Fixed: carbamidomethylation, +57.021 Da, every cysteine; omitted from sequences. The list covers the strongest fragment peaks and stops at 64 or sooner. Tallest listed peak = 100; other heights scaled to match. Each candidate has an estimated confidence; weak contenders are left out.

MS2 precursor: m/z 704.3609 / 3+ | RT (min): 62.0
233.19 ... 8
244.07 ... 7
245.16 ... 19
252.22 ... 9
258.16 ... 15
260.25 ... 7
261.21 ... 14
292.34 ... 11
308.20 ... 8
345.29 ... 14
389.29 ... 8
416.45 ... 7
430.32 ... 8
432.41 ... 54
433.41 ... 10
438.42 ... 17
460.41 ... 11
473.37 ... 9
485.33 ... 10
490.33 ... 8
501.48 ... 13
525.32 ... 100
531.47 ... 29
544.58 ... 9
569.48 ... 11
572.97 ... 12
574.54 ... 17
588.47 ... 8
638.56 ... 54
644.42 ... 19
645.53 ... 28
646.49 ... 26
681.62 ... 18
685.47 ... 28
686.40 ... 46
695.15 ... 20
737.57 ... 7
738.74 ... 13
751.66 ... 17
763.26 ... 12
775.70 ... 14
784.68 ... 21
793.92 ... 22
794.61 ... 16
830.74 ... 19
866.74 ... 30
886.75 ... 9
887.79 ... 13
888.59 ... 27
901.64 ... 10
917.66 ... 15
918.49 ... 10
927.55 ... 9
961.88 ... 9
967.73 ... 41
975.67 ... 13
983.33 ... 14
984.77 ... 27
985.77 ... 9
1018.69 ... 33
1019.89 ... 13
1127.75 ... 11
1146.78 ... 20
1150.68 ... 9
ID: KKVEALDEACTDLLSYQK
Confidence: 0.99
Also possible: -
Mods: only the fixed ones; Molecular formula: C91H151N23O32S; Cleavages seen: 8 of 17; Precursor neutral mass: 2110.061 Da; Order not shown by the fragments: K1-D7, E8-A9, Y16-K18
Assigned peaks: 438.42: y(3); 525.32: y(4); 638.56: y(5); 751.66: y(6); 866.74: y(7); 967.73: y(8); 1127.75: y(9); 784.68: b(7); 984.77: b(9); 572.97: b(10)++; 737.57: b(13)++; 983.33: b(17)++ or y(17)-H2O++; 985.77: b(9) M+1

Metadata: The proteins had been digested by trypsin. Fragment m/z values are accurate only to about 0.5.